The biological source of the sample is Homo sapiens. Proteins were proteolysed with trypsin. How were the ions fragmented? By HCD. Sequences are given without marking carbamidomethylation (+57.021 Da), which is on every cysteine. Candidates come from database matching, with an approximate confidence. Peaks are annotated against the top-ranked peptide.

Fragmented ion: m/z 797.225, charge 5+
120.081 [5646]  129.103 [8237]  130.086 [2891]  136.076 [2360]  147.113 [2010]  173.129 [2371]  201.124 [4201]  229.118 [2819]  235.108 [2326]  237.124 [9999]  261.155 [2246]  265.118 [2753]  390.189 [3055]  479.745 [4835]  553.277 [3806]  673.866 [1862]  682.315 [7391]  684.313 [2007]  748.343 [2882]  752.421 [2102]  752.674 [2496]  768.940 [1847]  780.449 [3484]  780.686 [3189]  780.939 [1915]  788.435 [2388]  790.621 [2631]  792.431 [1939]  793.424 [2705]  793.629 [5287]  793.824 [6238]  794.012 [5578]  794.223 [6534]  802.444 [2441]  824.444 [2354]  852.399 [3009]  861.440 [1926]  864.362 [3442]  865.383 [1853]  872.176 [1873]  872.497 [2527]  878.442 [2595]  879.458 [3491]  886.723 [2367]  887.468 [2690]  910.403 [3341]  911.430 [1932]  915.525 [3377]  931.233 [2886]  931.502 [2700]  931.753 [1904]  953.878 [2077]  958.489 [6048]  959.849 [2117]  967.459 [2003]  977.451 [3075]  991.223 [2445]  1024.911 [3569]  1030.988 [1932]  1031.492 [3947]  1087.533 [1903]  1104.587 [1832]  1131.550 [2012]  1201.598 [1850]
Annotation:
- 147.113: y1
- 261.155: y2
- 864.362: y8
- 977.451: y9
- 673.866: y12²⁺
- 887.468: y16²⁺
- 872.176: y24³⁺
- 553.277: b5
- 682.315: b6
- 390.189: b7²⁺
- 910.403: b8
- 684.313: b12²⁺
- 861.440: b15²⁺
- 1104.587: b20²⁺
- 129.103: y1-H2O
- 130.086: y1-NH3
- 1087.533: y10-H2O
- 1201.598: y11-NH3
- 793.424: prec-H2O⁵⁺
- 793.629: prec-NH3⁵⁺
- 793.824: prec-NH3⁵⁺ iso1
Peptide call: RPSPDEPMTNLELKISASLKQALDKLKLSSGNEENK as its M+1 isotope (very likely)
Mods: none
Elemental formula: C170H290N48O59S
Calculated monoisotopic mass: 3980.0888 Da
Intensity explained: 34%
Bonds covered: 12 of 35
Species: Homo sapiens
Observed mass: 3981.089 Da (M+1 peak)